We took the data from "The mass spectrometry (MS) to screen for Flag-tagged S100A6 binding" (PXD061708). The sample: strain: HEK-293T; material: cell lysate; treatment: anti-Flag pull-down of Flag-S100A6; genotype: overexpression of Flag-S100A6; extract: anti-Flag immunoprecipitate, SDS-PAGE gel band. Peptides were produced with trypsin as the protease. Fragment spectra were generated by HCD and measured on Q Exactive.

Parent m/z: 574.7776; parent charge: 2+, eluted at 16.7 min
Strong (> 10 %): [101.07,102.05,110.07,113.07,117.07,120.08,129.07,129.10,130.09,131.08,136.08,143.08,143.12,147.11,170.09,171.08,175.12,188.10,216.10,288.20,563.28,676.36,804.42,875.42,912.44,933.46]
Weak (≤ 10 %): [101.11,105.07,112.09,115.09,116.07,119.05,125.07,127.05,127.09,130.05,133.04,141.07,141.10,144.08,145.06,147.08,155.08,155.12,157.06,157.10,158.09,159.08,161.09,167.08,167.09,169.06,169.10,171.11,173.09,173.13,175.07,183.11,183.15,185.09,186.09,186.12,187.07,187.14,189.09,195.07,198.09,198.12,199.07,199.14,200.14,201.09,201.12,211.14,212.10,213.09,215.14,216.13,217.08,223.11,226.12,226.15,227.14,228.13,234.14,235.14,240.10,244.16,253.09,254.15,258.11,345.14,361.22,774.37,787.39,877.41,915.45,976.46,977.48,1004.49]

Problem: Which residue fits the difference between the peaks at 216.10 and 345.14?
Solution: The two peaks differ by 129.04; this matches glutamate (E), residue mass 129.04.

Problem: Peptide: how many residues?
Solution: 10 residues in total.

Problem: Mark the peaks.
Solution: y1+ at 175.12, y3+ at 361.22, y5+ at 563.28, y6+ at 676.36, y7+ at 804.42, y8+ at 933.46, y9+ at 1004.49, b1+ at 145.06, b2+ at 216.10, b3+ at 345.14, y1-NH3+ at 158.09, y7-NH3+ at 787.39, y8-H2O+ at 915.45, b2-H2O+ at 198.09, a1+ at 117.07, a2+ at 188.10, imm Q at 101.07, imm E at 102.05, imm R-NH3 at 112.09

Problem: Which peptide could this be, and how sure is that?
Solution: {"[Carbamidomethyl]-SAEQISDSVR": "85%"}